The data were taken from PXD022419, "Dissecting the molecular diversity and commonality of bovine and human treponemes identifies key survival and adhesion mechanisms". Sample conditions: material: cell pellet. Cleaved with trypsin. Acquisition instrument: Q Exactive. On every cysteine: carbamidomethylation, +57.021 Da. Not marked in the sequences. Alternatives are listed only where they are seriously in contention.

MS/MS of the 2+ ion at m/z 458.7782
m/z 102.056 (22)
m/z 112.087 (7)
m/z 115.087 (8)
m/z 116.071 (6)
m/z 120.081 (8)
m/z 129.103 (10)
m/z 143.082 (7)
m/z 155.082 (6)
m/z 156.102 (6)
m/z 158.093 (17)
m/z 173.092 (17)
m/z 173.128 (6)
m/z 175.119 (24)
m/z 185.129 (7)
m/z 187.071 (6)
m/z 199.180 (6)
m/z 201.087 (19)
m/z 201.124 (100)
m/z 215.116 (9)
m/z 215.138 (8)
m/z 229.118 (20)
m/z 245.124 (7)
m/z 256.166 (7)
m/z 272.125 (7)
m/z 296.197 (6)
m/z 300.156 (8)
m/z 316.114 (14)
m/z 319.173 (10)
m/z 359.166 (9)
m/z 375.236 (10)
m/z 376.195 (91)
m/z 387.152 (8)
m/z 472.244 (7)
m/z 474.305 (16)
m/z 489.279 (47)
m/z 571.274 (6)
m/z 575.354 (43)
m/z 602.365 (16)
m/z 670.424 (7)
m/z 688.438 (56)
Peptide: DILTVLSR
Estimated probability: 0.99
Modifications: none | Molecular formula: C40H73N11O13 | Calculated monoisotopic mass: 915.5389 Da | Error: +3.2 ppm | Backbone bonds with an ion: 5 of 7 | Observed mass: 915.542 Da
Peak annotations:
* 175.12 = y(1) +R
* 375.24 = y(3) +LS
* 474.31 = y(4) +V
* 575.35 = y(5) +T
* 688.44 = y(6) +L
* 229.12 = b(2) +DI
* 158.09 = y(1)-NH3
* 245.12 = y(2)-NH3
* 670.42 = y(6)-H2O
* 201.12 = a(2)
* 215.14 = int LT
* 112.09 = imm. R-NH3
Probable co-eluting peptide: AEDALAAELLGSGR/3 at m/z 458.24, with b(2) 201.09, b(3) 316.11, y(3) 319.17, y(4) 376.20, b(4) 387.15, y(5) 489.28, b(6) 571.27, y(6) 602.37